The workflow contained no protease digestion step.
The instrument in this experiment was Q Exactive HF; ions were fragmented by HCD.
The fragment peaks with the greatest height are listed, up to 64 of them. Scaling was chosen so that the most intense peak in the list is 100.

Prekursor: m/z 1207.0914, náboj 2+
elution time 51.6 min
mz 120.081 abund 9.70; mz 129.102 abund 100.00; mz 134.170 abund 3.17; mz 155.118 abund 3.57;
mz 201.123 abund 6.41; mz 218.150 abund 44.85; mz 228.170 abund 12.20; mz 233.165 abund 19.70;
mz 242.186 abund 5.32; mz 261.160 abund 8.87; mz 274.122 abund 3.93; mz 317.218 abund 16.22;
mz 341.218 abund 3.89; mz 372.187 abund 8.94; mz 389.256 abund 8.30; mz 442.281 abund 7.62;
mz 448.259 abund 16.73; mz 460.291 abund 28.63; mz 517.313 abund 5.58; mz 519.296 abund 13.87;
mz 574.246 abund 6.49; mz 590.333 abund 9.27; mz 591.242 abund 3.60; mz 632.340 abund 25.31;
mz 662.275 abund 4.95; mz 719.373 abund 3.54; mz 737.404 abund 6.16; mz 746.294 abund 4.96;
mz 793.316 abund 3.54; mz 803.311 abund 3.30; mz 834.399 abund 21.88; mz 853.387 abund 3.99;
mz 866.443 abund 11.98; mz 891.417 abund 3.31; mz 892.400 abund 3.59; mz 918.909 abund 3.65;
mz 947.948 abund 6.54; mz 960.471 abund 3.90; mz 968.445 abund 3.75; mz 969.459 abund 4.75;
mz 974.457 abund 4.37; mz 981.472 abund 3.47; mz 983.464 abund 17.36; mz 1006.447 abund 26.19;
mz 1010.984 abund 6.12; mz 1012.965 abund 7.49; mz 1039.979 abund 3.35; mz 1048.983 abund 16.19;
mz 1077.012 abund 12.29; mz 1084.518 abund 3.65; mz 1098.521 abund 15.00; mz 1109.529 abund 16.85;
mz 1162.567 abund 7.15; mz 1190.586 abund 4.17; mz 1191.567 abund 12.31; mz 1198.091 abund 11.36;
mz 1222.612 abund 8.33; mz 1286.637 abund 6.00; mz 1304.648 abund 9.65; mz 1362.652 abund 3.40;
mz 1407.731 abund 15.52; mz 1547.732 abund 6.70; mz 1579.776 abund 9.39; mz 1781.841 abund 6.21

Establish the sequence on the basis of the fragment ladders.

The precursor ion (m/z 1207.0914, charge 2+) has a neutral mass of 2412.168 Da.

y ions read from the C-terminal end; the starting point is water plus a proton (19.018):
y2 218.150: +199.132 = a gap that may be A + K (this step gives no order)
y3 317.218: +99.068 = V
y4 448.259: +131.041 = M
y5 519.296: +71.037 = A
y6 590.333: +71.037 = A
y7 737.404: +147.071 = F
y8 866.443: +129.039 = E
y9 981.472: +115.029 = D
y? 1109.529: +128.057 = a gap that may be Q, or A + G (this step gives no order)
y? 1222.612: +113.083 = L/I
y? 1407.731: +185.119 = a gap that may be G + K (this step gives no order)
y? 1579.776: +172.045 = a gap that may be D + G (this step gives no order)
y? 1781.841: +202.065 = a gap that may be A + M, or C + V, or D + S (this step gives no order)
Going from the last y ion to the whole peptide (MH+): 631.33 = a gap (residues unknown)

b ladder, starting at 1.007 for a proton, read from the N-terminus:
b2 261.160: +260.153 = a gap that may be F + L/I (this step gives no order)
b3 389.256: +128.096 = K
b4 460.291: +71.035 = A
b5 517.313: +57.022 = G
b6 632.340: +115.027 = D
b7 719.373: +87.033 = S
b8 834.399: +115.026 = D
b9 891.417: +57.018 = G
b10 1006.447: +115.030 = D
b12 1191.567: +185.120 = a gap that may be G + K (this step gives no order)
b13 1304.648: +113.081 = L/I
b? 1547.732: +243.084 = a gap that may be D + Q, or E + N, or G + W (this step gives no order)

What the steps support is <260.153>KAGDSDGD<185.120>L<128.057>DEFAAMV<199.132>; they leave the rest open. Mass does not tell L from I, so L stands for either.

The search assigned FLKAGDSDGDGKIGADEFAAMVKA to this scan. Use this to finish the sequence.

FL weighs 260.152, for the gap of 260.153.
GK weighs 185.116, for the gap of 185.120.
GA weighs 128.059, for the gap of 128.057.
KA weighs 199.132, for the gap of 199.132.
The whole peptide comes to 2412.163 Da, against 2412.168 measured.

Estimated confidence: 99%
Fragment assignments: y2 (218.150); y3 (317.218); y4 (448.259); y5 (519.296); y6 (590.333); y7 (737.404); y8 (866.443); y9 (981.472); y11 (1109.529); y12 (1222.612); y14 (1407.731); y16 (1579.776); y18 (1781.841); y21²⁺ (1012.965); y22²⁺ (1077.012); b2 (261.160); b3 (389.256); b4 (460.291); b5 (517.313); b6 (632.340); b7 (719.373); b8 (834.399); b9 (891.417); b10 (1006.447); b12 (1191.567); b13 (1304.648); b16 (1547.732); b19²⁺ (947.948); b20²⁺ (983.464); b21²⁺ (1048.983); b22²⁺ (1098.521); b23²⁺ (1162.567); y2-NH3 (201.123); y20-H2O²⁺ (968.445); b4-H2O (442.281); b13-H2O (1286.637); b20-H2O²⁺ (974.457); b21-H2O²⁺ (1039.979); a2 (233.165); precursor-H2O²⁺ (1198.091); internal VK (228.170); internal LK (242.186); internal AAM (274.122); internal KAGD (372.187); F immonium (120.081)